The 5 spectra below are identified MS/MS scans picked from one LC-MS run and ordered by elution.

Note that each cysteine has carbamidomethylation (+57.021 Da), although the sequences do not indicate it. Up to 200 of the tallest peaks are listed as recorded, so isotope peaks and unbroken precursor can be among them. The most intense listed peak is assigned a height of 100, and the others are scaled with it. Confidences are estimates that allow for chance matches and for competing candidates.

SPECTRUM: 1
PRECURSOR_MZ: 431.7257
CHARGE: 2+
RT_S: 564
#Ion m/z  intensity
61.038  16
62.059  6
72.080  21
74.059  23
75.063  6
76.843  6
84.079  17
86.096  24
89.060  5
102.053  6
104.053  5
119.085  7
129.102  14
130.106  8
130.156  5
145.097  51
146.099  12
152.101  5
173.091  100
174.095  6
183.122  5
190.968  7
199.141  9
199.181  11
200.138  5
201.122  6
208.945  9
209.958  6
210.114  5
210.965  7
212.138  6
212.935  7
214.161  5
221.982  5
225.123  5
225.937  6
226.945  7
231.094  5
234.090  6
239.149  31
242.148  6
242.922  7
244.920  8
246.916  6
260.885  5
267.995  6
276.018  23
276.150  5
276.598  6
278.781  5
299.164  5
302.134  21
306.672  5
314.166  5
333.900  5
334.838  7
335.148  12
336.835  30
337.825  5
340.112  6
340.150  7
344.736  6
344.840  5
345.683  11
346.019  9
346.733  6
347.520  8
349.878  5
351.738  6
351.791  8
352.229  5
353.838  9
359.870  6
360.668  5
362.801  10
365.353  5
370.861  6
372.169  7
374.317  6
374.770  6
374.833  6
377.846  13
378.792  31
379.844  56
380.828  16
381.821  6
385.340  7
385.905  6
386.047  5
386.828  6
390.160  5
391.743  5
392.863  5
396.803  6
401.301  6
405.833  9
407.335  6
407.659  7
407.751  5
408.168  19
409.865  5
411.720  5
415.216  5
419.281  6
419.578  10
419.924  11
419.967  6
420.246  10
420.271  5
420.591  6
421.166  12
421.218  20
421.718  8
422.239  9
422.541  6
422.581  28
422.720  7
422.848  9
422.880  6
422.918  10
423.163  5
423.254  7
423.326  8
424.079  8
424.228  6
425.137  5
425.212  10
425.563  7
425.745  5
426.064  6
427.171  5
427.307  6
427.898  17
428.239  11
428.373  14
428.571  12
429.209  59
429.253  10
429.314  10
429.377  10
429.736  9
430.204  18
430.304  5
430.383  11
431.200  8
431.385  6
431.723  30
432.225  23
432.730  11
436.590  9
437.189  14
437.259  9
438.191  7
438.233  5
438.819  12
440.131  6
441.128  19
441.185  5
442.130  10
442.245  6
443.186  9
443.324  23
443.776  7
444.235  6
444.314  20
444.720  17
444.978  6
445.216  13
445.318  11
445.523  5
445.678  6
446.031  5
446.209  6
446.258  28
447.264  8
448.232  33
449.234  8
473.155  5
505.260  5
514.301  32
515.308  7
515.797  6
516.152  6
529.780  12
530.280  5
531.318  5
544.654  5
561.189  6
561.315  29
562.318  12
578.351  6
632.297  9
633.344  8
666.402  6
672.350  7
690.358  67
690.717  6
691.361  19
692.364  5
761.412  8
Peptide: TAELLCR - strong
Ions assigned:
* 74.059 = a1
* 86.096 = immonium L/I
* 145.097 = a2
* 146.099 = a2 isotope
* 173.091 = b2
* 174.095 = b2 isotope
* 302.134 = b3
* 335.148 = y2
* 345.683 = y5++
* 415.216 = b4
* 431.723 = parent++
* 432.225 = parent++ isotope
* 432.730 = parent++ 2nd isotope
* 448.232 = y3
* 449.234 = y3 isotope
* 561.315 = y4
* 562.318 = y4 isotope
* 672.350 = y5-H2O
* 690.358 = y5
* 691.361 = y5 isotope
* 692.364 = y5 2nd isotope

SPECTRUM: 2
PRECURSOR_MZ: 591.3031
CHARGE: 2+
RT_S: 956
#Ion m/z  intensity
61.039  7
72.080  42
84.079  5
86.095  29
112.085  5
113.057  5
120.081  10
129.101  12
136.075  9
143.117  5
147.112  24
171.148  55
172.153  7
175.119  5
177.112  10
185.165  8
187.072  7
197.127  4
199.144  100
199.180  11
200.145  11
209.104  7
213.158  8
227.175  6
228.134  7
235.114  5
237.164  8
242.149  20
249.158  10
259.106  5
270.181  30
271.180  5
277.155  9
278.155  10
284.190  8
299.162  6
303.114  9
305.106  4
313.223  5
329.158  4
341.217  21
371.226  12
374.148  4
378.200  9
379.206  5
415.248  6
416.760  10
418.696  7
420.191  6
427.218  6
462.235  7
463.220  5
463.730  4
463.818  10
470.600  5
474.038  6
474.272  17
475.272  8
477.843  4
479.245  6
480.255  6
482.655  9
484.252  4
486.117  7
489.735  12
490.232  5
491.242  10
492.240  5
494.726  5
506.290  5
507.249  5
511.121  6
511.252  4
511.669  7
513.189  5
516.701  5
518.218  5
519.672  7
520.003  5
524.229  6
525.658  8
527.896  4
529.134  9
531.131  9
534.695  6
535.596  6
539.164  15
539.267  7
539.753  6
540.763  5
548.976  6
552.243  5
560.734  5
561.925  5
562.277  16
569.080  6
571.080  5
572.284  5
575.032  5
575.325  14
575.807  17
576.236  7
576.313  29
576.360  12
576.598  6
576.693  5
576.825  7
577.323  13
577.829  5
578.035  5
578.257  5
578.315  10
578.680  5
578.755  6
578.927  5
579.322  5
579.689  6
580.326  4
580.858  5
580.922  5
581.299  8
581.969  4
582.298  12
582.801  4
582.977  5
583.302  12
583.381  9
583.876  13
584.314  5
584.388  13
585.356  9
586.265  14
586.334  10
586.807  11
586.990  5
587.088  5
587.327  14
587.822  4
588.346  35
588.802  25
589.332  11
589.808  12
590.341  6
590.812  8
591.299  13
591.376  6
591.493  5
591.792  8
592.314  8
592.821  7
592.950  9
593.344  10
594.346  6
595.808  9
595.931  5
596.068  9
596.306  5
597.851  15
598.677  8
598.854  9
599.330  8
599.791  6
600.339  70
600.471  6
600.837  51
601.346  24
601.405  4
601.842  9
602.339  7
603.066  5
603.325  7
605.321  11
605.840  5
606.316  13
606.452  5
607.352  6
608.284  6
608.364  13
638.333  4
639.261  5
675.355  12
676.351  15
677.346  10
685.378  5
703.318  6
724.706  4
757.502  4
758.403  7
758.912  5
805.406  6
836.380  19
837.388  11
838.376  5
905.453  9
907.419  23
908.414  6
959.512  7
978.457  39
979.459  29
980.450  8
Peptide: YLTEIAGQMR - strong
Ions assigned:
* 86.095 = immonium L/I
* 136.075 = immonium Y
* 175.119 = y1
* 249.158 = a2
* 277.155 = b2
* 378.200 = b3
* 379.206 = b3 isotope
* 491.242 = y4
* 507.249 = b4
* 562.277 = y5
* 582.298 = parent-H2O++
* 582.801 = parent-H2O++ isotope
* 591.299 = parent++
* 675.355 = y6
* 905.453 = y8

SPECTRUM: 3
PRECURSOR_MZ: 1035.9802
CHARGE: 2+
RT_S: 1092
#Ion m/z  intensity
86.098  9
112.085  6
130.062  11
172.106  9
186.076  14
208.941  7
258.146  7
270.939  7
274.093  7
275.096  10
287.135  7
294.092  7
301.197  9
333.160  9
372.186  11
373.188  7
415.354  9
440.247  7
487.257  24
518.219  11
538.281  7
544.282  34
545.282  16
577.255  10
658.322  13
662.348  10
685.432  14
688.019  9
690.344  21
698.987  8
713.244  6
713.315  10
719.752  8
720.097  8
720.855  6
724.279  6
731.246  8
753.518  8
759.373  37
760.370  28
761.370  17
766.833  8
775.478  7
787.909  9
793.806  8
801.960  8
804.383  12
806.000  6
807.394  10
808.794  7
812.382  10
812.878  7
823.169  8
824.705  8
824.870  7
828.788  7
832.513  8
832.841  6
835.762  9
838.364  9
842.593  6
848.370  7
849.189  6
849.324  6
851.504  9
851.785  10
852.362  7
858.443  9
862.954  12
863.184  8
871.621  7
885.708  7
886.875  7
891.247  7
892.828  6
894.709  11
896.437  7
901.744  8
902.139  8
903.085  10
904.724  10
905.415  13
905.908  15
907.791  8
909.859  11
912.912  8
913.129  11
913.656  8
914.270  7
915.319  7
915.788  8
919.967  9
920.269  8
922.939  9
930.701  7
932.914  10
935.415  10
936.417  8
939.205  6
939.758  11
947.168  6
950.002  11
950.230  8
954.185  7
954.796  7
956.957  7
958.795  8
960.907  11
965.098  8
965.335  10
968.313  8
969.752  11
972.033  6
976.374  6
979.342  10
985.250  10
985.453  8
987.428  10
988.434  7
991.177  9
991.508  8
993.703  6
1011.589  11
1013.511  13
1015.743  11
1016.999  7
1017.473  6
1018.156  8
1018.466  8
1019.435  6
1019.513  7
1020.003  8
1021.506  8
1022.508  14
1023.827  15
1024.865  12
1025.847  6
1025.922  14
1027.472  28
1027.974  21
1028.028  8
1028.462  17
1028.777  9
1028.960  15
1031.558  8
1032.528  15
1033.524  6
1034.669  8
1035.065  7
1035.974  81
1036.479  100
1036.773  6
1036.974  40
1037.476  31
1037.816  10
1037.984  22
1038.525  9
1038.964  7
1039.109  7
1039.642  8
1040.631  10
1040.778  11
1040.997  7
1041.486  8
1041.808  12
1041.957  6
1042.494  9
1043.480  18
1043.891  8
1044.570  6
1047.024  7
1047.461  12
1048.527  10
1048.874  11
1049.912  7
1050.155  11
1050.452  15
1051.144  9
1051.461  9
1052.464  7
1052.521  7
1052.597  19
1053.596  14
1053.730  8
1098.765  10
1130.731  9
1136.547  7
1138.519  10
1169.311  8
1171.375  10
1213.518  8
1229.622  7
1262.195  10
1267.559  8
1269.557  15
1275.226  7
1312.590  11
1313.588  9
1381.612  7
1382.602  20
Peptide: VYADQLNMDYVTNGPQSR - very strong
Ions assigned:
* 86.098 = immonium L/I
* 112.085 = immonium R-NH3
* 372.186 = int. VTNG
* 487.257 = y4
* 544.282 = y5
* 545.282 = y5 isotope
* 577.255 = b5
* 658.322 = y6
* 662.348 = a6
* 690.344 = b6
* 759.373 = y7
* 760.370 = y7 isotope
* 761.370 = y7 2nd isotope
* 804.383 = b7
* 858.443 = y8
* 935.415 = b8
* 936.417 = b8 isotope
* 1021.506 = y9
* 1027.472 = parent-NH3++
* 1027.974 = parent-NH3++ isotope
* 1035.974 = parent++
* 1036.479 = parent++ isotope
* 1036.974 = parent++ 2nd isotope
* 1037.476 = parent++ 3rd isotope
* 1050.452 = b9
* 1051.461 = b9 isotope
* 1052.464 = b9 2nd isotope
* 1136.547 = y10
* 1213.518 = b10
* 1267.559 = y11
* 1312.590 = b11
* 1313.588 = b11 isotope
* 1381.612 = y12

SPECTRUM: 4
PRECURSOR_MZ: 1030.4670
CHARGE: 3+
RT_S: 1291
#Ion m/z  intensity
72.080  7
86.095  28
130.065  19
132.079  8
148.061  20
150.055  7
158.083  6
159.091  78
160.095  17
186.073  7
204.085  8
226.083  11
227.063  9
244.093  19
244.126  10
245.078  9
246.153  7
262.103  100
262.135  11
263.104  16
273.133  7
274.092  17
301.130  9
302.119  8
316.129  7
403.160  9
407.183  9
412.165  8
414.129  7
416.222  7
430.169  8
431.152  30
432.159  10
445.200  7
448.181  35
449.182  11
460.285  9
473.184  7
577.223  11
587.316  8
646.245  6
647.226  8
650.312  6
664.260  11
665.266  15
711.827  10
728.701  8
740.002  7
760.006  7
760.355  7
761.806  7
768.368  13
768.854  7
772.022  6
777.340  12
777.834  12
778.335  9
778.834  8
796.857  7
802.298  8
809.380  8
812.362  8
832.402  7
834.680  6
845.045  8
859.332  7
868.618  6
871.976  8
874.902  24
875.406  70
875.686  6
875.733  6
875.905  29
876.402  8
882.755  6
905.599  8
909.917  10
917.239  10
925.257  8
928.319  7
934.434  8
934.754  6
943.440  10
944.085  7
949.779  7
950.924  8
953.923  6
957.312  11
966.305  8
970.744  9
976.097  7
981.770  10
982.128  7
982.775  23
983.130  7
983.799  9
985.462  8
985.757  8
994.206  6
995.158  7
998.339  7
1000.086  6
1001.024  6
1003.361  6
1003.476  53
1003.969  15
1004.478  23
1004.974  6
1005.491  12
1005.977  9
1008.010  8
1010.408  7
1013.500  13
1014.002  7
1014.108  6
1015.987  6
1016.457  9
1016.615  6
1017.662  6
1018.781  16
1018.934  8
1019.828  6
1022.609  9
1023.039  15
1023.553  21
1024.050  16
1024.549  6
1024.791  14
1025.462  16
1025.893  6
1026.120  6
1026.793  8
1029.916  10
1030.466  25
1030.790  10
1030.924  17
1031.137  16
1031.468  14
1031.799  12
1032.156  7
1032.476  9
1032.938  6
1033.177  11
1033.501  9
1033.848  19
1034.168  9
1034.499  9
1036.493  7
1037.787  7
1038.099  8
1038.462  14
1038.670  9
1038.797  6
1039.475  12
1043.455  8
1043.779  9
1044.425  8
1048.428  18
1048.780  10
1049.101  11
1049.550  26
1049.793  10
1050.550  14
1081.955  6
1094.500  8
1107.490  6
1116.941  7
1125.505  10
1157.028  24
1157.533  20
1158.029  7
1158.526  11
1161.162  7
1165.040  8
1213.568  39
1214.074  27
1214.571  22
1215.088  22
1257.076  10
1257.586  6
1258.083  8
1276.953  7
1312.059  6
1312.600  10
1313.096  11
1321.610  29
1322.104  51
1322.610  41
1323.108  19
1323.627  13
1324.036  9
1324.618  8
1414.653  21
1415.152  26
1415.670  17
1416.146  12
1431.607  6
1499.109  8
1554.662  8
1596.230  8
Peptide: YKDSTSLDQSPAEIPAHEEDVLSEWNE - strong
Ions assigned:
* 72.080 = immonium V
* 86.095 = immonium L/I
* 148.061 = y1
* 159.091 = immonium W
* 160.095 = immonium W isotope
* 244.093 = y2-H2O
* 245.078 = y2-NH3
* 262.103 = y2
* 263.104 = y2 isotope
* 273.133 = int. WN-CO
* 301.130 = int. WN
* 316.129 = int. EW
* 403.160 = int. SEW
* 430.169 = y3-H2O
* 431.152 = y3-NH3
* 432.159 = y3-NH3 isotope
* 448.181 = y3
* 449.182 = y3 isotope
* 473.184 = int. EEDV
* 577.223 = y4
* 646.245 = y5-H2O
* 647.226 = y5-NH3
* 664.260 = y5
* 665.266 = b6-NH3
* 711.827 = b13++
* 768.368 = b14++
* 777.340 = y6
* 934.434 = y16++
* 985.462 = b18++
* 1024.791 = parent-NH3+++
* 1030.466 = parent+++
* 1038.462 = b9
* 1107.490 = b20++
* 1125.505 = b10
* 1157.028 = b21++
* 1157.533 = b21++ isotope
* 1158.029 = b21++ 2nd isotope
* 1158.526 = b21++ 3rd isotope
* 1213.568 = b22++
* 1214.074 = b22++ isotope
* 1214.571 = b22++ 2nd isotope
* 1257.076 = b23++
* 1257.586 = b23++ isotope
* 1258.083 = b23++ 2nd isotope
* 1312.600 = b24-H2O++
* 1313.096 = b24-H2O++ isotope
* 1321.610 = b24++
* 1322.104 = b24++ isotope
* 1322.610 = b24++ 2nd isotope
* 1323.108 = b24++ 3rd isotope
* 1414.653 = b25++
* 1415.152 = b25++ isotope
* 1554.662 = y13

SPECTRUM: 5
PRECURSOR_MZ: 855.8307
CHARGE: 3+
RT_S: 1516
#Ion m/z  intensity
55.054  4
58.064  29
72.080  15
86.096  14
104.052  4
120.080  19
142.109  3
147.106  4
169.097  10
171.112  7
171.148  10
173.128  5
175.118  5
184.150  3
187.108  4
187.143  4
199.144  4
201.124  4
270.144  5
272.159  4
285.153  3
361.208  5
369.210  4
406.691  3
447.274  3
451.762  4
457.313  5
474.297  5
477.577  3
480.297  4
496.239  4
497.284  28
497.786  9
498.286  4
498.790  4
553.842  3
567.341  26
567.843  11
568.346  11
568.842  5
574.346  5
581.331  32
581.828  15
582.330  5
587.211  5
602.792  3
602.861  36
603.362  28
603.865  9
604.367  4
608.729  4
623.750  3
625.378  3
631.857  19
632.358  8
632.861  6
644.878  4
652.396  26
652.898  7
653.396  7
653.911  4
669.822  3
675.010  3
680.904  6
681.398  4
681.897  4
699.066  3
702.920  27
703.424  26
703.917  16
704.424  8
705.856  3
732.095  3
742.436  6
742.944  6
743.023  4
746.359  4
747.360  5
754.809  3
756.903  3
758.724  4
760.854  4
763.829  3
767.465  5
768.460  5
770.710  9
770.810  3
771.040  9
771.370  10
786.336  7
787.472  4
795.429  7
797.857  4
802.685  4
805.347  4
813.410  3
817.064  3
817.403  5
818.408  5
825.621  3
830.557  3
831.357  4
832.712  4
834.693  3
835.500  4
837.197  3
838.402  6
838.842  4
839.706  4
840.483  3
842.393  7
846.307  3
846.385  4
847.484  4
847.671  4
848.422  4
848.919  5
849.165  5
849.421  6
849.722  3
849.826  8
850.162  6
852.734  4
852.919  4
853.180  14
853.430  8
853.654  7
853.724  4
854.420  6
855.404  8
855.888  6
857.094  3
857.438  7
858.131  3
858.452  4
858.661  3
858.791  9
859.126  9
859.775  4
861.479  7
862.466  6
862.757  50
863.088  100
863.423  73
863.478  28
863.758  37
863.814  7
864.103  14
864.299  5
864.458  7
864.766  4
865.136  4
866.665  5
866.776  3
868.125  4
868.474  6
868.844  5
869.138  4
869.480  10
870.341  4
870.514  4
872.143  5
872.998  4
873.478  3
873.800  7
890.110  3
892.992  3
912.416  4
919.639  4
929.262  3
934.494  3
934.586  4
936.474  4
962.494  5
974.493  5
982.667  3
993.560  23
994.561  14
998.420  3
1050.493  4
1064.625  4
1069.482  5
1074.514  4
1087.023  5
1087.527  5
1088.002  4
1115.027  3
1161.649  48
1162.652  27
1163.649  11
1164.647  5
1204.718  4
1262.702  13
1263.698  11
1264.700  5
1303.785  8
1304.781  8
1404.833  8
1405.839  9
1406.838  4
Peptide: GVAGALRPLVQAAVTPAPEPPVLDVK - strong
Ions assigned:
* 72.080 = immonium V
* 86.096 = immonium L/I
* 270.144 = int. TPA
* 272.159 = int. AVT
* 285.153 = b4
* 361.208 = y3
* 474.297 = y4
* 497.284 = y9++
* 497.786 = y9++ isotope
* 498.286 = y9++ 2nd isotope
* 498.790 = y9++ 3rd isotope
* 567.341 = b12++
* 567.843 = b12++ isotope
* 568.346 = b12++ 2nd isotope
* 568.842 = b12++ 3rd isotope
* 581.331 = y11++
* 581.828 = y11++ isotope
* 582.330 = y11++ 2nd isotope
* 602.861 = b13++
* 603.362 = b13++ isotope
* 603.865 = b13++ 2nd isotope
* 604.367 = b13++ 3rd isotope
* 625.378 = b7
* 631.857 = y12++
* 632.358 = y12++ isotope
* 632.861 = y12++ 2nd isotope
* 652.396 = b14++
* 652.898 = b14++ isotope
* 653.396 = b14++ 2nd isotope
* 702.920 = b15++
* 703.424 = b15++ isotope
* 742.436 = b16-H2O++
* 742.944 = b16-H2O++ isotope
* 767.465 = y7
* 849.826 = parent-H2O+++
* 850.162 = parent-H2O+++ isotope
* 934.586 = b10
* 993.560 = y9
* 994.561 = y9 isotope
* 1161.649 = y11
* 1162.652 = y11 isotope
* 1163.649 = y11 2nd isotope
* 1164.647 = y11 3rd isotope
* 1204.718 = b13
* 1262.702 = y12
* 1263.698 = y12 isotope
* 1264.700 = y12 2nd isotope
* 1303.785 = b14
* 1304.781 = b14 isotope
* 1404.833 = b15
* 1405.839 = b15 isotope
* 1406.838 = b15 2nd isotope

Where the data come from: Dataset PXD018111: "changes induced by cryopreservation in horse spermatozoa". Taxon: Equus caballus. The study examines how cryopreservation changes the proteome of stallion spermatozoa. It uses a split-sample design: each ejaculate was divided into a fresh aliquot and a frozen-thawed aliquot. Samples were pooled per stallion before LC-MS/MS proteomics. Peptides were generated by digestion with trypsin. Fragmentation used: CID.